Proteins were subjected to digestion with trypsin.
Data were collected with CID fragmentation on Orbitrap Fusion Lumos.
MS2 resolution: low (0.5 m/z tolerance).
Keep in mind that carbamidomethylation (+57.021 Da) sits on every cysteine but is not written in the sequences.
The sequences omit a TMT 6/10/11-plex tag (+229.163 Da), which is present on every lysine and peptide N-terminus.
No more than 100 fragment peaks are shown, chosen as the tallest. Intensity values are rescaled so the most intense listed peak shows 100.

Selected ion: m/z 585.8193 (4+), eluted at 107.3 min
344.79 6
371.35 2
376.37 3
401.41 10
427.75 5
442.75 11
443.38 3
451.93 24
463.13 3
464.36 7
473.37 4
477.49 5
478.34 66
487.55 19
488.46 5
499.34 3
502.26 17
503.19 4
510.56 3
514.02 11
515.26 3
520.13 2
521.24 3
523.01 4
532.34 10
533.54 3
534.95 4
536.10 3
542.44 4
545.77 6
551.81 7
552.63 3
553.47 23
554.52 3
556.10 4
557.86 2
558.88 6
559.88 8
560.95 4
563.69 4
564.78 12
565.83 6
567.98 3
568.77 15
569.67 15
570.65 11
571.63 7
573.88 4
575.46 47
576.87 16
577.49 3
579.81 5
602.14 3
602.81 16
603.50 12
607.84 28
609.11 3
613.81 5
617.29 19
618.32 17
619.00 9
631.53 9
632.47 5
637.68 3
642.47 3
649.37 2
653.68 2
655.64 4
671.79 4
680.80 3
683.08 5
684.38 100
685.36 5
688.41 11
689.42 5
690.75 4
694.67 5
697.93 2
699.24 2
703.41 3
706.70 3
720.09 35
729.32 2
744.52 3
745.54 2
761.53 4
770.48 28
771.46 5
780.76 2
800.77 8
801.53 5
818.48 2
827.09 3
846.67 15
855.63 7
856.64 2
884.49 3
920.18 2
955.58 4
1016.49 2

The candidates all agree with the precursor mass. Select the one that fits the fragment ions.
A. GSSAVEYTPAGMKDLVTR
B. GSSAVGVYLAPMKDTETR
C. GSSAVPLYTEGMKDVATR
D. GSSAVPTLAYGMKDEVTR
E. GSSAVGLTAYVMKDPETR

Chosen: E (GSSAVGLTAYVMKDPETR).

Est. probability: 0.99
Annotated peaks: b(7)^2+ (401.41), b(8)^2+ (451.93), b(9)-H2O^2+ (478.34), b(9)^2+ (487.55), y(4) (502.26), y(4) 13C (503.19), b(4) (532.34), y(7)^2+ (553.47), b(10)-H2O^2+ (559.88), b(10)^2+ (568.77), y(8)^2+ (602.81), y(5) (617.29), b(5) (631.53), b(5) 13C (632.47), b(6) (688.41), b(6) 13C (689.42), y(10)^2+ (720.09), y(11)^2+ (770.48), y(13)-H2O^2+ (846.67)